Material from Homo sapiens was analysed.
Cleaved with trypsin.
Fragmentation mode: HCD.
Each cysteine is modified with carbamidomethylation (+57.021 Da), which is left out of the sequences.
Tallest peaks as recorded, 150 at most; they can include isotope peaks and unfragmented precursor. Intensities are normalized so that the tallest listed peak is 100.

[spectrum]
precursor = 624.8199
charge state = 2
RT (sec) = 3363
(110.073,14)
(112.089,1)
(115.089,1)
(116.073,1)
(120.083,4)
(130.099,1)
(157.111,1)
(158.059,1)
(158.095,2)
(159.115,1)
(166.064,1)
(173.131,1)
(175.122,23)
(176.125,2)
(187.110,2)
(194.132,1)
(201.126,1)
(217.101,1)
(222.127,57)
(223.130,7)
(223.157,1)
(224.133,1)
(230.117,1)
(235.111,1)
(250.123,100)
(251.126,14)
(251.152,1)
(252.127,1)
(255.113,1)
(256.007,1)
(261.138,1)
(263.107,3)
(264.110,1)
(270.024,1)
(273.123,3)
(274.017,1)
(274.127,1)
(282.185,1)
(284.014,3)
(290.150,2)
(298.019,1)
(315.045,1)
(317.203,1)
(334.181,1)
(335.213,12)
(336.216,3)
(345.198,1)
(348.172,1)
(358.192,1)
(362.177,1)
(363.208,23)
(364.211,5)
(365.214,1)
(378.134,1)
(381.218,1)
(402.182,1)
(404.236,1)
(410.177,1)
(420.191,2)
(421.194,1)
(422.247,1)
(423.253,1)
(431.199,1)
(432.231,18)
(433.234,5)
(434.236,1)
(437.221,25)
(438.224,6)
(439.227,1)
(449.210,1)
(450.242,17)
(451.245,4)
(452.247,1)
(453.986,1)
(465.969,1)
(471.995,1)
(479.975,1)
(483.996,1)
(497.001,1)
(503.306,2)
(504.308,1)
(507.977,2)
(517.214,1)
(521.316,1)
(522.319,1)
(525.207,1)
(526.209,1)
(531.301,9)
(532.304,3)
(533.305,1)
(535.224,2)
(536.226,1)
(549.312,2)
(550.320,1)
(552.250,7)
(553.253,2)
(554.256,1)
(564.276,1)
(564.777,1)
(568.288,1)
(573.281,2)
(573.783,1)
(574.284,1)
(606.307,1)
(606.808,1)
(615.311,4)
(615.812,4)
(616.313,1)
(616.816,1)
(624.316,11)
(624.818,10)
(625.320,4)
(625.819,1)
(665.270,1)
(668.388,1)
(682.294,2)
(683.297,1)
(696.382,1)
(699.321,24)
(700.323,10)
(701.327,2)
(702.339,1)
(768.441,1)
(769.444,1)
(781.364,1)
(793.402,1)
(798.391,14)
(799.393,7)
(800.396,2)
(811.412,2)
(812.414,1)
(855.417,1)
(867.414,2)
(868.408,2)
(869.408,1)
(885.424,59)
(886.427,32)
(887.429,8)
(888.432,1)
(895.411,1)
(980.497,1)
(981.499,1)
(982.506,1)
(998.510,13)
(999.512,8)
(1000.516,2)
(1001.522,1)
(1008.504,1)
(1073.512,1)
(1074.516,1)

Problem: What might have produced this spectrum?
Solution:
* LHLSVFDFDR (confidence 99%)

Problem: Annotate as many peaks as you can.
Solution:
110.073	immonium H
112.089	immonium R-NH3
120.083	immonium F
157.111	y1-H2O
158.095	y1-NH3
159.115	int. SV-CO
173.131	int. LS-CO
175.122	y1
176.125	y1+i
187.110	int. SV
201.126	int. LS
223.157	a2
235.111	int. FD-CO
251.152	b2
263.107	int. FD
264.110	int. FD+i
273.123	y2-NH3
274.127	y2-NH3+i
290.150	y2
334.181	int. SVF
362.177	int. VFD
378.134	int. DFD
410.177	int. FDF
420.191	y3-NH3
421.194	y3-NH3+i
437.221	y3
438.224	y3+i
439.227	y3+2i
449.210	int. SVFD
525.207	int. FDFD
526.209	int. FDFD+i
535.224	y4-NH3
536.226	y4-NH3+i
552.250	y4
553.253	y4+i
554.256	y4+2i
568.288	y9^2
682.294	y5-NH3
683.297	y5-NH3+i
699.321	y5
700.323	y5+i
701.327	y5+2i
781.364	y6-NH3
798.391	y6
799.393	y6+i
800.396	y6+2i
867.414	y7-H2O
885.424	y7
886.427	y7+i
887.429	y7+2i
888.432	y7+3i
980.497	y8-H2O
981.499	y8-H2O+i
982.506	y8-H2O+2i
998.510	y8
999.512	y8+i
1000.516	y8+2i
1001.522	y8+3i

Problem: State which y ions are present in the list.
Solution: y1, y2, y3, y4, y5, y6, y7, y8 and y9.

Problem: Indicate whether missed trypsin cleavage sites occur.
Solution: Missed sites: 0.